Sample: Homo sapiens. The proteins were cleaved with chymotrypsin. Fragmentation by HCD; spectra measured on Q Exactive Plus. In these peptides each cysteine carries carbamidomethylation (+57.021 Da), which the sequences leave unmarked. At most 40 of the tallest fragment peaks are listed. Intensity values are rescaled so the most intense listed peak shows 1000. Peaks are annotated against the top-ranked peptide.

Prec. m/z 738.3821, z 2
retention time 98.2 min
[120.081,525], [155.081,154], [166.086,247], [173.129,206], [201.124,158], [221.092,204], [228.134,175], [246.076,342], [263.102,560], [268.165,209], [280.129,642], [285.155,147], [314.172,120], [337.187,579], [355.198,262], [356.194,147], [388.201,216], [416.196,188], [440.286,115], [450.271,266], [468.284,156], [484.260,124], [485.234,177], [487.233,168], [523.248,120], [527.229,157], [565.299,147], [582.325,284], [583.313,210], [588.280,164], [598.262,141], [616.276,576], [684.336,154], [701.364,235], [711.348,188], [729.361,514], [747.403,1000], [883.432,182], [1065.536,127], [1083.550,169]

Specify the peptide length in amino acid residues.
Length: 15 residues.

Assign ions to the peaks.
166.086: y1; 280.129: y2; 747.403: y7; 416.196: b5; 487.233: b6; 616.276: b7; 729.361: b8; 883.432: b10; 1083.550: b12; 263.102: y2-17; 598.262: b7-18; 711.348: b8-18; 1065.536: b12-18; 388.201: a5; 588.280: a7; 701.364: a8; 155.081: int(PG); 173.129: int(LS-28); 201.124: int(LS); 228.134: int(IN); 268.165: int(IPG); 285.155: int(GGGL); 314.172: int(LAE); 355.198: int(PGLS); 468.284: int(PGLSI); 582.325: int(PGLSIN); 120.081: F immonium

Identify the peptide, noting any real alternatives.
- MGGGLAEIPGLSINF (confident, 99%)

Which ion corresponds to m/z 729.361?
The peak at m/z 729.361 is the ion b8, which here means the first 8 residues (MGGGLAEI), charge 1+.

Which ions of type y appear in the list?
y1, y2 and y7.

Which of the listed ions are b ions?
b5, b6, b7, b8, b10 and b12.

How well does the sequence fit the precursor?
Using the theoretical m/z of 738.3818, one obtains an error of +0.4 ppm.